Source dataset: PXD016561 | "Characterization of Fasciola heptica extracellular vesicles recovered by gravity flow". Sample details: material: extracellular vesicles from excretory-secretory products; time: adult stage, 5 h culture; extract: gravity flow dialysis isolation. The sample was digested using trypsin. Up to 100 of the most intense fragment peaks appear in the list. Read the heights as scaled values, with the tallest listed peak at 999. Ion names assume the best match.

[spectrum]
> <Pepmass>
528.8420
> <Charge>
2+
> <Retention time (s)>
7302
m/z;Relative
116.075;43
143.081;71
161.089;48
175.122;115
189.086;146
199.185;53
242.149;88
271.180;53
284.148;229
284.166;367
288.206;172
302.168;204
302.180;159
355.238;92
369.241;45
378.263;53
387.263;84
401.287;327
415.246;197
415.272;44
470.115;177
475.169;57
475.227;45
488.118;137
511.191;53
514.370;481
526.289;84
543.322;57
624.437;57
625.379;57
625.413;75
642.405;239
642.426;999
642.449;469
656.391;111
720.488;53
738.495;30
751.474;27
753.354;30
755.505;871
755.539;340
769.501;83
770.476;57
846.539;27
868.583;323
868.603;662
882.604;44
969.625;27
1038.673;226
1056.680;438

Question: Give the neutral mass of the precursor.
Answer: Neutral mass: 1055.669 Da; formula: (m/z − 1.00728) × 2.

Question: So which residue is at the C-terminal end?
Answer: R, that is, arginine.

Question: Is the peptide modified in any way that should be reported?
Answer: No, none to report.

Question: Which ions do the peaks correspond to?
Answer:
y1: 175.122
y2: 288.206
y3: 401.287
y4: 514.370
y5: 642.426
y6: 755.505
y6++: 378.263
y7: 868.603
b2: 189.086
b3: 302.168
b5: 543.322
b6: 656.391
y2-NH3: 271.180
y5-NH3: 625.413
y6-NH3: 738.495
b3-H2O: 284.166
b5-NH3: 526.289
b7-H2O: 751.474
a2: 161.089
precursor: 1056.680
int. IQ: 242.149

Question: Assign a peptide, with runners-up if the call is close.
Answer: STLIQLLLR
Posterior probability: 99%

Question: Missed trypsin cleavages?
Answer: No missed sites.

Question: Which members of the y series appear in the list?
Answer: y1, y2, y3, y4, y5, y6 and y7.

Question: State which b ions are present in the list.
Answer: b2, b3, b5 and b6.